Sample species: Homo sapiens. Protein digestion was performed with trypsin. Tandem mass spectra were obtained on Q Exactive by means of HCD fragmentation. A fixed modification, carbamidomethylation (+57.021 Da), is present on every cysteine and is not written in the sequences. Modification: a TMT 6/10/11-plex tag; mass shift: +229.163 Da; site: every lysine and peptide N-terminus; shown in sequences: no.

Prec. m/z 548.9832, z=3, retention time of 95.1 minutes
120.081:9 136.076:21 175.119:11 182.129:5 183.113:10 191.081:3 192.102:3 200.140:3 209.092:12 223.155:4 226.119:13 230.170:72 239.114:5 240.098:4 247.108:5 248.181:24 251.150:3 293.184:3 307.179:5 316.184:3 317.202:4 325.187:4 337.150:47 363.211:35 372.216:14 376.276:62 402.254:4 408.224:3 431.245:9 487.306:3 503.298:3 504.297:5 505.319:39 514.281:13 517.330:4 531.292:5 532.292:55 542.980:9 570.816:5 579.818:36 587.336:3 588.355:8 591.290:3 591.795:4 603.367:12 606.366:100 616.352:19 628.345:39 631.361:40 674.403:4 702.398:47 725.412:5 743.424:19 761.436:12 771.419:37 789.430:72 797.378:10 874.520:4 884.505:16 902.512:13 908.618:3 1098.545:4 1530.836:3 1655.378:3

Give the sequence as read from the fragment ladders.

The precursor at m/z 548.9832, charge 3+, has a neutral mass of 1643.928 Da.

The y ions, taken from the C-terminus, build up from water plus a proton (19.018):
y1 376.276: +357.258 = K(+229.16)
y2 505.319: +129.043 = E
y3 606.366: +101.047 = T
y4 743.424: +137.058 = H
MH+ minus the last y ion: 901.51 = an open gap

With a proton (1.007) as the starting point, the b ladder from the N-terminus reads:
b1 317.202: +316.195 = S with the terminal +229.16
b2 431.245: +114.043 = N
b3 532.292: +101.047 = T
b4 631.361: +99.069 = V
b5 702.398: +71.037 = A
b6 789.430: +87.032 = S
b7 902.512: +113.082 = L/I

The peptide SNTVASLHTEK is the match, with a theoretical mass of 1643.925 Da. The mass differences alone cannot distinguish L from I.

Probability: 99%
Fragment assignments:
- 223.155: int LH-CO
- 230.170: cleaved tag
- 239.114: int HT
- 251.150: int LH
- 317.202: b1
- 363.211: y4-H2O++
- 372.216: y4++
- 376.276: y1
- 431.245: b2
- 487.306: y2-H2O
- 504.297: a3
- 505.319: y2
- 514.281: b3-H2O
- 532.292: b3
- 542.980: precursor-H2O+++
- 570.816: b9++
- 588.355: y3-H2O
- 603.367: a4
- 606.366: y3
- 631.361: b4
- 674.403: a5
- 702.398: b5
- 725.412: y4-H2O
- 743.424: y4
- 761.436: a6
- 771.419: b6-H2O
- 789.430: b6
- 874.520: a7
- 884.505: b7-H2O
- 902.512: b7